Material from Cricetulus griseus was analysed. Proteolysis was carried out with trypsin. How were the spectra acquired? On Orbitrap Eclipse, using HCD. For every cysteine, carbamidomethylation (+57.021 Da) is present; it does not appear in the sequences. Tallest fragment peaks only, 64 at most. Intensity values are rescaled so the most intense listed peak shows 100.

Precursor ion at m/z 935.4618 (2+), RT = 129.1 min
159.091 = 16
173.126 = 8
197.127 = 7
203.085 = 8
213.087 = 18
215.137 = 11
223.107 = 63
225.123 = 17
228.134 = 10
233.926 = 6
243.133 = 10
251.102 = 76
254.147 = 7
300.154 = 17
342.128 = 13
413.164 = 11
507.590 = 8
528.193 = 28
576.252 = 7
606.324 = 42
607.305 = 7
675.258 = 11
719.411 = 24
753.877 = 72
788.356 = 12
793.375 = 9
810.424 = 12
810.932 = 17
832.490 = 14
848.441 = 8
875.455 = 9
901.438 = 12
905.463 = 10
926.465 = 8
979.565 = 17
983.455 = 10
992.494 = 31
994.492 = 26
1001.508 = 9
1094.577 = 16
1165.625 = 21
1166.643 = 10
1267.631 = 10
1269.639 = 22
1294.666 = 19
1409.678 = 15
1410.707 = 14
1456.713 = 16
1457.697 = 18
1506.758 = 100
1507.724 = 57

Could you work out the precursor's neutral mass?
Neutral mass: 1868.909 Da; formula: (m/z − 1.00728) × 2.

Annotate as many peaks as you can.
606.324  y6
719.411  y7
832.490  y8
979.565  y9
1094.577  y10
1165.625  y11
1294.666  y12
1409.678  y13
1506.758  y14
753.877  y14++
810.424  y15++
251.102  b2
223.107  a2
926.465  precursor-H2O++
203.085  int(MA)
213.087  int(PD)
342.128  int(PDE)
413.164  int(PDEA)
528.193  int(PDEAD)
675.258  int(PDEADF)
810.932  y15++ isotope

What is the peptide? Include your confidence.
  SYIPDEADFLLGMATVK | firm, 99%

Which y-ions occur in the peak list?
y6, y7, y8, y9, y10, y11, y12, y13, y14 and y15.

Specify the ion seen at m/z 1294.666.
m/z 1294.666 is due to y12, that is, the last 12 residues (EADFLLGMATVK), charge 1+.

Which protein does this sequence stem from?
Caspase-8 (Casp8, B2CMK5), residues 393 to 409.

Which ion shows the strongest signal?
The ion y14 gives the peak at m/z 1506.758; it corresponds to the last 14 residues (PDEADFLLGMATVK), charge 1+.